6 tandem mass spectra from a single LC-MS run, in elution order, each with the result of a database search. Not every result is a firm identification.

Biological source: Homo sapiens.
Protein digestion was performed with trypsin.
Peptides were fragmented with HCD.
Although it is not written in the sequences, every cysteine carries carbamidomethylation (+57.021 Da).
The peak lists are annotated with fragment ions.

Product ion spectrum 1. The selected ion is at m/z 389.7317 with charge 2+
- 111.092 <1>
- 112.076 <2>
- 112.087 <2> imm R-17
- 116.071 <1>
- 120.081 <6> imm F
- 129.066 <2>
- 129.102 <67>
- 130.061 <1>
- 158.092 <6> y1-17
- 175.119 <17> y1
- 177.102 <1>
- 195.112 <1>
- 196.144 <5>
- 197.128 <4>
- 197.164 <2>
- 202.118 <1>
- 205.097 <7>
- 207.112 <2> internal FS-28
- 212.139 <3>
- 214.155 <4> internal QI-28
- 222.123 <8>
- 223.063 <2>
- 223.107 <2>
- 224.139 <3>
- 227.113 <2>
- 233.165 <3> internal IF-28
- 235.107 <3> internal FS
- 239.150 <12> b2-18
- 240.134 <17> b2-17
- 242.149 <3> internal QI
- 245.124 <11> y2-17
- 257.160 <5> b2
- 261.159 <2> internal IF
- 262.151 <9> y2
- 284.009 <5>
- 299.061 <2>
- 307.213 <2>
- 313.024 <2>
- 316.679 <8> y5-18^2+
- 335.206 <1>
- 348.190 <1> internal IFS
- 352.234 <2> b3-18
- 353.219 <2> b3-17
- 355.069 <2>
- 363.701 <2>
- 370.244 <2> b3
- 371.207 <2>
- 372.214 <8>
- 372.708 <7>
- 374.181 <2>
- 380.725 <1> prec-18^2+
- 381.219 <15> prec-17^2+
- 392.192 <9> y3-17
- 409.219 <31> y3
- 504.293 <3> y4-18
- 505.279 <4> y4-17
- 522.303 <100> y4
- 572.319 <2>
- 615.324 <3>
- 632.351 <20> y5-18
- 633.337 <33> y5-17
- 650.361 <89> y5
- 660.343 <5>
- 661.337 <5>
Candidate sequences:
  KQIFSR [very strong]
Protein match: Exosome complex component RRP40 (EXOSC3, Q9NQT5); Order taken from the database: none

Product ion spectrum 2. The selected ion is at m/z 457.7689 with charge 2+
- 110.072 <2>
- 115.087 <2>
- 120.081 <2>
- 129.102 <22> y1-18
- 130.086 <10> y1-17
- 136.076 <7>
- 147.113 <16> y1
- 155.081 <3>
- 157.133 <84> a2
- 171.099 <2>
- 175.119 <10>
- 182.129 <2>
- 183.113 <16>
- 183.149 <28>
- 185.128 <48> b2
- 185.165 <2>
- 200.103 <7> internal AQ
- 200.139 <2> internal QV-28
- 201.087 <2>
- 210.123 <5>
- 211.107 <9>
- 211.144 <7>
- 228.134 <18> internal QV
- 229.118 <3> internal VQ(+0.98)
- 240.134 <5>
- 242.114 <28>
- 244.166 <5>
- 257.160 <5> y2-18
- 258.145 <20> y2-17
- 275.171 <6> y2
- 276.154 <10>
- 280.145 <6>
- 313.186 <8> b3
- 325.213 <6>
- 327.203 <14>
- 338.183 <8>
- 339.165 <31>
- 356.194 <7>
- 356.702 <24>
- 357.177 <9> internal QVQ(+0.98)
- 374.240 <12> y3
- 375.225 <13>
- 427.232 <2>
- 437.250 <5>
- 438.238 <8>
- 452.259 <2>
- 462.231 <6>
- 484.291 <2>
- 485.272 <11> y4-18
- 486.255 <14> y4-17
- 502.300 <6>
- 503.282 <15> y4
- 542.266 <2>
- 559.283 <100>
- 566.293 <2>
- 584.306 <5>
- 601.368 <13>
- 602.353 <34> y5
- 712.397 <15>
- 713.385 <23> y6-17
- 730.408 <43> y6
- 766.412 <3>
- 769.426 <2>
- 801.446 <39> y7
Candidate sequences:
  LAQVQ(+0.98)VQK [moderate]
  LAQVQVQ(+0.98)K [very weak]
Protein match: Exosome complex component 10 (EXOSC10, Q01780)

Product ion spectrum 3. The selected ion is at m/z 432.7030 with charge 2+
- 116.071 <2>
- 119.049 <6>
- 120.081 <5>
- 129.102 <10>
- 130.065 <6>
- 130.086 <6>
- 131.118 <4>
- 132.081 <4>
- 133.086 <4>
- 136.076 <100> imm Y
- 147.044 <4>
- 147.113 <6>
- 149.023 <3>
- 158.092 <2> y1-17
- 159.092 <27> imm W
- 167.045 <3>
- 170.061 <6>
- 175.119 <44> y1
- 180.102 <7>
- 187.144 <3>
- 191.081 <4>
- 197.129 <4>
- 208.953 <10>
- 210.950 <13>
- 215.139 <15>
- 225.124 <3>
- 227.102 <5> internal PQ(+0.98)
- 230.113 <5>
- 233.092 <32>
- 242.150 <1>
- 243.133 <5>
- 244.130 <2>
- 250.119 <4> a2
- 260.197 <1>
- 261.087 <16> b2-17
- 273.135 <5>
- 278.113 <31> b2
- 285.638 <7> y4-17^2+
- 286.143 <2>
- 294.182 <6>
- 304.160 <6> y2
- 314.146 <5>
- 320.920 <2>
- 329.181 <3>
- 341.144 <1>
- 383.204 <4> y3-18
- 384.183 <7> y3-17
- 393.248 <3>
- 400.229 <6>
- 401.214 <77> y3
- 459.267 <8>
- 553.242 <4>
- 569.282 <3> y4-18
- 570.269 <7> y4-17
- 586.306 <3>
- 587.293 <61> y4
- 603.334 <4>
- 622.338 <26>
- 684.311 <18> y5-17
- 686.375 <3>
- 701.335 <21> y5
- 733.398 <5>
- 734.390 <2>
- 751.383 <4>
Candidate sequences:
  YNWPQ(+0.98)R [very strong]
Protein match: Exosome complex component 10 (EXOSC10, Q01780); Order taken from the database: none

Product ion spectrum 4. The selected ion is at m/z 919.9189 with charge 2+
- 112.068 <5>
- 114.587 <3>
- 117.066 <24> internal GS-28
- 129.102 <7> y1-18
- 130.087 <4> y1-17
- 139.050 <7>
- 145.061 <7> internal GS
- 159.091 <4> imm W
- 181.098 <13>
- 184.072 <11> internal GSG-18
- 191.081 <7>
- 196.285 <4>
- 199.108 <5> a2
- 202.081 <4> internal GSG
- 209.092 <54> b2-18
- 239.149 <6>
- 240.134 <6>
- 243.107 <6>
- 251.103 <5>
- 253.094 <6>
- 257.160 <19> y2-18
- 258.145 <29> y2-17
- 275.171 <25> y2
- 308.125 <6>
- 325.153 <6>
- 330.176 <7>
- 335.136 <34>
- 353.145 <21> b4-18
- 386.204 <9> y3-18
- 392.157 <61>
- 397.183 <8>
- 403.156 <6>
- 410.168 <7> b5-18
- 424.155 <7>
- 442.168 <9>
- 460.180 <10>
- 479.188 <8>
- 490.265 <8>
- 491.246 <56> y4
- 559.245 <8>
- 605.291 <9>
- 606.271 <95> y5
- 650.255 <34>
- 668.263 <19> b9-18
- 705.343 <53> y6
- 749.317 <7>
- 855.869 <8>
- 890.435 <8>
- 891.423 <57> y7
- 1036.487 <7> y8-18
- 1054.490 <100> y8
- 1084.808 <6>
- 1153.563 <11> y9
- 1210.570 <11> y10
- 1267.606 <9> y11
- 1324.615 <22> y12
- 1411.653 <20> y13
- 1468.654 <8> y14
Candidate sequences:
  EPGSGSGGGVYWVDSQ(+0.98)QK [strong]
Protein match: Exosome complex component RRP40 (EXOSC3, Q9NQT5); Order taken from the database: E1-S4, S15-Q16, Q17-K18

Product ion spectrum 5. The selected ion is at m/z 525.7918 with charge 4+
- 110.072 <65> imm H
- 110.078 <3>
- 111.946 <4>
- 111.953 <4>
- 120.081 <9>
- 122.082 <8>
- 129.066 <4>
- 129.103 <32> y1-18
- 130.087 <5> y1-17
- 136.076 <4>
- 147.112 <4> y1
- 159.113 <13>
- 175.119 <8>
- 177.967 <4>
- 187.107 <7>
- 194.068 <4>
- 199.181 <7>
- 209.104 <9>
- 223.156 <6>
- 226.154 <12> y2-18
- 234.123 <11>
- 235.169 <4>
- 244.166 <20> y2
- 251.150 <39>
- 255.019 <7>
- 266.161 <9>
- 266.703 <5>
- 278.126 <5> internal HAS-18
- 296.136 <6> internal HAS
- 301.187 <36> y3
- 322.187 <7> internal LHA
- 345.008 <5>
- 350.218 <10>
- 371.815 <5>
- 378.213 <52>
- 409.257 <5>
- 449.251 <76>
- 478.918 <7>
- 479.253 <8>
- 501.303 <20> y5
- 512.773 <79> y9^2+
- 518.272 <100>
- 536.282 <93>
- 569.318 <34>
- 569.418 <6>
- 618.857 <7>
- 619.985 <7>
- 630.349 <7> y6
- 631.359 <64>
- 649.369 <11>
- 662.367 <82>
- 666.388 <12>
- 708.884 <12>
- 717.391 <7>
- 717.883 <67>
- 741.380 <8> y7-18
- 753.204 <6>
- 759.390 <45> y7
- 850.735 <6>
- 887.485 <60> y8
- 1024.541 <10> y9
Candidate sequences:
  (+42.01)-VLHASLQSVVHKEESLGPK [strong]
Protein match: Exosome complex component RRP42 (EXOSC7, Q15024); Order taken from the database: V1-V10, S15-L16

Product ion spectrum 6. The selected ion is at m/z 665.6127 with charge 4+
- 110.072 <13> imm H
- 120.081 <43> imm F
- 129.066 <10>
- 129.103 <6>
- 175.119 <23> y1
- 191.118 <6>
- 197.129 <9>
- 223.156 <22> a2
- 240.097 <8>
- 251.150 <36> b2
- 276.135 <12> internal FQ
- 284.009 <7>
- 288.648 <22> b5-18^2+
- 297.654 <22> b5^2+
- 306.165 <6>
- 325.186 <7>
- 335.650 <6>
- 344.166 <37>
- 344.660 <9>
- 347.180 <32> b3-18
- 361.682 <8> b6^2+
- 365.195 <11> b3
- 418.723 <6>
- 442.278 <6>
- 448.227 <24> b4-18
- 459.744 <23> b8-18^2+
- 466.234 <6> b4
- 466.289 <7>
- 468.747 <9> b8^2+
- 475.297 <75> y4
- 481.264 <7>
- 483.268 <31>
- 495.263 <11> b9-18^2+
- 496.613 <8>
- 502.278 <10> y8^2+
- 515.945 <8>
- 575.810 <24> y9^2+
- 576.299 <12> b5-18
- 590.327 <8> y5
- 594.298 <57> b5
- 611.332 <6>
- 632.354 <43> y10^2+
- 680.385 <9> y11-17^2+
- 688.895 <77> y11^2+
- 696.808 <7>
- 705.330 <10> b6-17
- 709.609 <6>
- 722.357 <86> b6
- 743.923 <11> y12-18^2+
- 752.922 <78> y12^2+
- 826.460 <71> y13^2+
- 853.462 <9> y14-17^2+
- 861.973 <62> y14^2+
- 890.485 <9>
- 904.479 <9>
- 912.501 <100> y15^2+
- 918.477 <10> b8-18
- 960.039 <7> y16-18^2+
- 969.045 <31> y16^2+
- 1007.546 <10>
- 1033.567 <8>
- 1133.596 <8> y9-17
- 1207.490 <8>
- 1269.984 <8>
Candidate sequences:
  HLNTQQLTAFQLLFAWRDKTAR via the M+1 peak [strong]
Protein match: Exosome complex component 10 (EXOSC10, Q01780); Order taken from the database: H1-L2, A15-R17, K19-A21